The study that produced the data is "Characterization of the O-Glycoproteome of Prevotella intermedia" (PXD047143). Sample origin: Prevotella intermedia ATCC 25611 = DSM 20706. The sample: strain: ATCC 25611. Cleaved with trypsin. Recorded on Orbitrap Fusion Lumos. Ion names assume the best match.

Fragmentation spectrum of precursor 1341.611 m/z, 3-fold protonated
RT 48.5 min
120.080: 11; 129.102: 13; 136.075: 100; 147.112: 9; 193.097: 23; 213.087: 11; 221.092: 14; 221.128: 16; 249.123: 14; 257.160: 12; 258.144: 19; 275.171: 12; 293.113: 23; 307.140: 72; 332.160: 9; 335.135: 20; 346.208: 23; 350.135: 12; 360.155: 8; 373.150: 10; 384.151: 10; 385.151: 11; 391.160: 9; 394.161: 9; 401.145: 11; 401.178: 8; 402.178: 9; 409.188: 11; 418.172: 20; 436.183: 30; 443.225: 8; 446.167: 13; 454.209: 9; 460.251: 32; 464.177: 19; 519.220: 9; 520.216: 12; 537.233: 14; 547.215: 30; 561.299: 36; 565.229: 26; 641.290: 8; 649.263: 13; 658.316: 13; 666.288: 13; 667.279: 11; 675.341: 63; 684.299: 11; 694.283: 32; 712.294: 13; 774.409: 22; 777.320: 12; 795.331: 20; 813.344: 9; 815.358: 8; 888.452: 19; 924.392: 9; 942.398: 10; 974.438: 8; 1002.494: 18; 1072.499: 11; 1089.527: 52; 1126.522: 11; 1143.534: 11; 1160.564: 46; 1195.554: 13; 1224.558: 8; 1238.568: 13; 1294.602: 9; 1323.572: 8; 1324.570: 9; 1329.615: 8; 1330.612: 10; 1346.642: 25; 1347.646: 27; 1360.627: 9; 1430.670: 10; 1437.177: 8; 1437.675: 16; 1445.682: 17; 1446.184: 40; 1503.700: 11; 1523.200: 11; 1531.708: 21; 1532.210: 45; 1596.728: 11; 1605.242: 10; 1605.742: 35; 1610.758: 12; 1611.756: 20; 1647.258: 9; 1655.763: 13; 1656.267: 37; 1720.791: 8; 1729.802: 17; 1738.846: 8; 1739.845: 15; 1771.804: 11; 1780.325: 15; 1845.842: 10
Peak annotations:
m/z 147.112: y1 +K
m/z 275.171: y2 +Q
m/z 346.208: y3 +A
m/z 460.251: y4 +N
m/z 1596.728: y14
m/z 1446.184: y25^2
m/z 1503.700: y26^2 +D
m/z 1532.210: y27^2 +G
m/z 1605.742: y28^2 +F
m/z 1656.267: y29^2 +T
m/z 1729.802: y30^2 +F
m/z 1780.325: y31^2 +T
m/z 335.135: b4
m/z 464.177: b5 +E
m/z 565.229: b6 +T
m/z 712.294: b7 +F
m/z 813.344: b8 +T
m/z 129.102: y1-H2O
m/z 257.160: y2-H2O
m/z 258.144: y2-NH3
m/z 443.225: y4-NH3
m/z 658.316: y12-NH3^2
m/z 1437.177: y25-H2O^2
m/z 1437.675: y25-NH3^2
m/z 1523.200: y27-H2O^2
m/z 1647.258: y29-H2O^2
m/z 1720.791: y30-H2O^2
m/z 1771.804: y31-NH3^2
m/z 446.167: b5-H2O
m/z 547.215: b6-H2O
m/z 694.283: b7-H2O
m/z 795.331: b8-H2O
m/z 942.398: b9-H2O
m/z 307.140: a4
m/z 436.183: a5
m/z 537.233: a6
m/z 684.299: a7
m/z 350.135: int. GYE
m/z 394.161: int. YET
m/z 401.178: int. SNAQ
m/z 120.080: immonium F
m/z 136.075: immonium Y
Best candidate: GGGYETFTFGDGLM[Oxidation]LSHYAYDKYTWASNNVNSNAQK (confidence 90%)
Formula: C179H252N46O59S
Monoisotopic mass: 4021.7853 Da
Bonds covered: 13 of 35
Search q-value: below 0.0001
Stretches of unproven order: G1-Y4, G12-K22, Y23-S32